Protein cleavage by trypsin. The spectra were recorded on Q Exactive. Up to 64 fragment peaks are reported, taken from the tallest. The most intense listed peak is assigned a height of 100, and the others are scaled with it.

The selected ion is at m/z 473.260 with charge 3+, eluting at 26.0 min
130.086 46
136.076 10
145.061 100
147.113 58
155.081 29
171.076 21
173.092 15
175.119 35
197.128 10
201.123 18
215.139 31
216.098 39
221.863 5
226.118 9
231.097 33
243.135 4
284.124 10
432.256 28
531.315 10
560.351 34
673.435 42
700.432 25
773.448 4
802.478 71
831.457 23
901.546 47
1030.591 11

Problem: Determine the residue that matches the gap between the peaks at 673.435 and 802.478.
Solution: The distance between the peaks is 129.043, which fits the residue mass of glutamate (E), 129.043.

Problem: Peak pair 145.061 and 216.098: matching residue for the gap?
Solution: Delta = 71.037; match: alanine (A) (residue mass 71.037).

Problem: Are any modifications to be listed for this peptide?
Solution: None to report.

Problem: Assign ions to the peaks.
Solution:
147.113 → y1+ +K
432.256 → y3+ +ER
560.351 → y4+ +K
673.435 → y5+ +L
802.478 → y6+ +E
901.546 → y7+ +V
1030.591 → y8+ +E
145.061 → b2+ +SG
216.098 → b3+ +A
130.086 → y1-NH3+
155.081 → int AT-H2O
173.092 → int AT
215.139 → int EL-CO
231.097 → int TE
243.135 → int EL

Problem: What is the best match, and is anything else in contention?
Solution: SGAATEVELKERK
Posterior probability: 99%